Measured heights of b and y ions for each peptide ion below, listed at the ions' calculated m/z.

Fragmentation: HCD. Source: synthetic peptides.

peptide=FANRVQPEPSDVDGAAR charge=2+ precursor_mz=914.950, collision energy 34
	{175.12, 229} = y1
	{219.11, 46} = b2
	{246.16, 34} = y2
	{333.16, 29} = b3
	{374.21, 999} = y4
	{489.26, 156} = b4
	{588.31, 413} = y6
	{716.38, 159} = b6
	{748.88, 29} = y14^2+
	{841.42, 35} = y16^2+
	{887.42, 288} = y9
	{942.48, 246} = b8
	{1113.52, 374} = y11
	{1241.58, 389} = y12
	{1241.59, 389} = b11
	{1340.64, 88} = y13
	{1340.66, 88} = b12
	{1455.69, 351} = b13
	{1512.71, 31} = b14
	{1654.78, 60} = b16

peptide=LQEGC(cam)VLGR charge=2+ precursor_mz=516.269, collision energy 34
	{175.12, 598} = y1
	{232.14, 192} = y2
	{242.15, 382} = b2
	{345.22, 177} = y3
	{371.19, 63} = b3
	{444.29, 97} = y4
	{661.35, 462} = y6
	{790.39, 999} = y7
	{918.45, 55} = y8

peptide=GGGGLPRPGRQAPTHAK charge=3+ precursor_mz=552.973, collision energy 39
	{115.05, 55} = b2
	{147.11, 666} = y1
	{172.07, 85} = b3
	{218.15, 440} = y2
	{229.09, 168} = b4
	{342.18, 72} = b5
	{355.21, 74} = y3
	{453.26, 99} = b10^2+
	{517.29, 83} = b11^2+
	{595.33, 67} = b7
	{601.33, 88} = b13^2+
	{651.85, 999} = b14^2+
	{658.37, 81} = y12^2+
	{720.38, 413} = b15^2+
	{743.42, 83} = y14^2+
	{755.90, 182} = b16^2+
	{771.93, 115} = y15^2+

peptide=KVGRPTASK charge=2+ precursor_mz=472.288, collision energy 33
	{147.11, 361} = y1
	{228.17, 39} = b2
	{234.14, 165} = y2
	{399.24, 114} = b8^2+
	{408.24, 141} = y8^2+
	{503.28, 53} = y5
	{710.43, 147} = b7
	{716.40, 830} = y7
	{797.46, 174} = b8
	{815.47, 999} = y8

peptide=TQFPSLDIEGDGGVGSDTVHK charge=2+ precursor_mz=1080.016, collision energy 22
	{230.11, 207} = b2
	{284.17, 80} = y2
	{377.18, 150} = b3
	{484.29, 43} = y4
	{674.35, 81} = b6
	{743.37, 103} = y7
	{789.38, 62} = b7
	{891.93, 999} = y18^2+
	{902.46, 46} = b8
	{956.48, 301} = y10
	{965.46, 663} = y19^2+
	{1006.96, 114} = b20^2+
	{1031.50, 61} = b9
	{1071.51, 807} = y11
	{1128.53, 195} = y12
	{1203.55, 145} = b11
	{1257.57, 111} = y13
	{1370.65, 127} = y14
	{1416.66, 46} = b14
	{1485.68, 168} = y15
	{1782.85, 210} = y18

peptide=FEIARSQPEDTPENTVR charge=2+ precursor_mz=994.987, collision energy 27
	{175.12, 78} = y1
	{277.12, 38} = b2
	{489.28, 63} = y4
	{618.32, 50} = y5
	{816.42, 992} = y7
	{856.93, 276} = y15^2+
	{931.45, 136} = y8
	{1058.53, 52} = b9
	{1157.54, 81} = y10
	{1173.55, 999} = b10
	{1274.60, 46} = b11
	{1372.63, 69} = y12
	{1500.70, 66} = b13
	{1814.86, 63} = b16

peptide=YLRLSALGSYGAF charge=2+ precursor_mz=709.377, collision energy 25
	{166.09, 999} = y1
	{237.12, 538} = y2
	{277.15, 38} = b2
	{294.14, 360} = y3
	{433.26, 88} = b3
	{437.76, 32} = b8^2+
	{457.21, 288} = y4
	{481.28, 165} = b9^2+
	{544.24, 60} = y5
	{546.34, 82} = b4
	{562.81, 115} = b10^2+
	{591.32, 801} = b11^2+
	{601.26, 187} = y6
	{626.84, 357} = b12^2+
	{633.37, 130} = b5
	{704.41, 222} = b6
	{714.35, 125} = y7
	{785.38, 36} = y8
	{817.49, 660} = b7
	{874.51, 277} = b8
	{961.55, 630} = b9
	{1124.61, 765} = b10
	{1141.60, 116} = y11
	{1181.63, 564} = b11
	{1252.67, 344} = b12

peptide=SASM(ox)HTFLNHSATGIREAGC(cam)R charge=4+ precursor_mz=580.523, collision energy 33
	{159.08, 240} = b2
	{175.12, 136} = y1
	{246.11, 26} = b3
	{438.88, 247} = y12^3+
	{463.21, 39} = y4
	{510.26, 141} = y9^2+
	{545.77, 424} = y10^2+
	{563.61, 43} = y15^3+
	{589.29, 999} = y11^2+
	{592.25, 35} = y5
	{597.30, 150} = y16^3+
	{642.98, 170} = y17^3+
	{657.82, 250} = y12^2+
	{714.84, 259} = y13^2+
	{715.66, 33} = b20^3+
	{721.01, 45} = y19^3+
	{771.38, 146} = y14^2+
	{844.92, 144} = y15^2+
	{895.44, 154} = y16^2+
	{1005.45, 44} = b9

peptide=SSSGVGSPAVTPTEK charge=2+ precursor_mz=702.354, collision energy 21
	{147.11, 102} = y1
	{175.07, 59} = b2
	{418.19, 52} = b5
	{421.73, 34} = y8^2+
	{474.26, 572} = y4
	{562.25, 335} = b7
	{571.81, 162} = y12^2+
	{575.30, 835} = y5
	{615.32, 268} = y13^2+
	{674.37, 109} = y6
	{730.34, 61} = b9
	{829.41, 427} = b10
	{842.46, 999} = y8
	{930.45, 260} = b11
	{1142.61, 54} = y12
	{1257.60, 47} = b14

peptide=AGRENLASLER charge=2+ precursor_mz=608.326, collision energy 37
	{129.07, 90} = b2
	{175.12, 999} = y1
	{285.17, 189} = b3
	{304.16, 97} = y2
	{356.69, 23} = b7^2+
	{400.21, 106} = b8^2+
	{414.21, 60} = b4
	{417.25, 56} = y3
	{504.28, 275} = y4
	{528.25, 108} = b5
	{544.30, 87} = y9^2+
	{572.81, 38} = y10^2+
	{575.31, 605} = y5
	{641.34, 139} = b6
	{688.40, 267} = y6
	{712.37, 236} = b7
	{799.41, 393} = b8
	{802.44, 421} = y7
	{912.49, 204} = b9
	{931.48, 454} = y8
	{1041.53, 329} = b10

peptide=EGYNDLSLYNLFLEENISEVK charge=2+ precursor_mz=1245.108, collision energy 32
	{147.11, 152} = y1
	{246.18, 305} = y2
	{350.13, 171} = b3
	{462.26, 782} = y4
	{464.18, 163} = b4
	{575.34, 176} = y5
	{579.20, 357} = b5
	{689.38, 472} = y6
	{692.29, 252} = b6
	{779.32, 192} = b7
	{818.43, 502} = y7
	{947.47, 729} = y8
	{1060.55, 834} = y9
	{1207.62, 999} = y10
	{1320.70, 466} = y11
	{1434.75, 872} = y12
	{1597.81, 846} = y13
	{1710.89, 306} = y14
	{1797.93, 463} = y15